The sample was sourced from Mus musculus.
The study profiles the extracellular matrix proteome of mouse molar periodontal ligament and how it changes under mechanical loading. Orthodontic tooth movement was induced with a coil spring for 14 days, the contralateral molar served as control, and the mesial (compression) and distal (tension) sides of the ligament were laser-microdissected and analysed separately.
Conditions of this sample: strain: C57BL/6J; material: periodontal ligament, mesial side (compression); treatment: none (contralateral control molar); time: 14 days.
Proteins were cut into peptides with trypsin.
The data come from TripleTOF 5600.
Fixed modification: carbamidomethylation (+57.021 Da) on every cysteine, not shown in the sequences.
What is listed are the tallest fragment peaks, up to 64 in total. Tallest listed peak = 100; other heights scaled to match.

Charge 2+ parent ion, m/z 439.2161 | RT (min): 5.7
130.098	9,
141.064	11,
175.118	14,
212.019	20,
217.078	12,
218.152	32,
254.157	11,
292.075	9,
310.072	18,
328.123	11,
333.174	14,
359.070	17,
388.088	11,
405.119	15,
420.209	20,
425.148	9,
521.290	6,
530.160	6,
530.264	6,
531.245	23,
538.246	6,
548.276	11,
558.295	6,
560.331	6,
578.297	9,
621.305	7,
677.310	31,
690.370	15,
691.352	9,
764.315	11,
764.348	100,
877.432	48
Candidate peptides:
1. ISEQSDAK (95%)
Molecular formula: C35H60N10O16 | Precursor error: -1.4 ppm | Share of listed intensity explained: 54% | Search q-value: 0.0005 | Protein: ATP synthase F(1) complex subunit alpha, mitochondrial (Atp5f1a, Q03265) | Position in protein: 532-539 | Protein's organism: Mus musculus | Precursor neutral mass: 876.418 Da | Order taken from the database: A7-K8
Identified fragments:
  218.15 y2
  333.17 y3
  420.21 y4
  530.26 y5-H2O
  531.25 y5-NH3
  548.28 y5
  677.31 y6
  764.35 y7
  877.43 precursor